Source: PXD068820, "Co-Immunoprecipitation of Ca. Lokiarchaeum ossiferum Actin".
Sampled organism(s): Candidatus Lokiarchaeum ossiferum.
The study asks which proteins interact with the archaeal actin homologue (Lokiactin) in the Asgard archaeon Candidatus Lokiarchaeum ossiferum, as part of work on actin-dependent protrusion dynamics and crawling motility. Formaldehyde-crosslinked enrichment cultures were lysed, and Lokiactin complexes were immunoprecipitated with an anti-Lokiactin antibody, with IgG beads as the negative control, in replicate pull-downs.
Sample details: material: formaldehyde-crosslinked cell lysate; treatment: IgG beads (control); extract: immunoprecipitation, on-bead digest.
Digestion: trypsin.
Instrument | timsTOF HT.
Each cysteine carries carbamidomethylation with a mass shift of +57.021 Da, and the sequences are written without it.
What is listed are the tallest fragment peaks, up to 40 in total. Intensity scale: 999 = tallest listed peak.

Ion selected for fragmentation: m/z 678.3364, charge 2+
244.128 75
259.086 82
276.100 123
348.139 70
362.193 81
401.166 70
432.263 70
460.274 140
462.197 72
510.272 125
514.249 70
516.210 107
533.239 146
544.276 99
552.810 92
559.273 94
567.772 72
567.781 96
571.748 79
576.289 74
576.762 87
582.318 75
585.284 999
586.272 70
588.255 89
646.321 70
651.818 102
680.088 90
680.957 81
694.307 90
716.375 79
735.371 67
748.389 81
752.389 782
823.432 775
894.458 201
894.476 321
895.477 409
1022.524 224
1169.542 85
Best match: SVM[Oxidation]QAAGSVFTNK
Estimated confidence: fairly high, 90%
Molecular formula: C57H94N16O20S | Calculated monoisotopic mass: 1354.6551 Da | Precursor mass error: +2.3 ppm | Explained intensity: 61% | Backbone bonds with an ion: 5 of 12 | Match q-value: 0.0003 | Protein: Serine hydroxymethyltransferase (glyA, A0ABY6HW69) | Protein positions: 41-53 | Taxon: Candidatus Lokiarchaeum | Order not shown by the fragments: S1-V2, G7-K13
Peak identities: 244.128 = y2-17 | 276.100 = int(M[Oxidation]Q) | 462.197 = b4 | 516.210 = b5-17 | 533.239 = b5 | 576.289 = y11-18^2+ | 576.762 = y11-17^2+ | 585.284 = y11^2+ | 586.272 = b6-18 | 735.371 = y7-17 | 752.389 = y7 | 823.432 = y8 | 894.476 = y9 | 1022.524 = y10 | 1169.542 = y11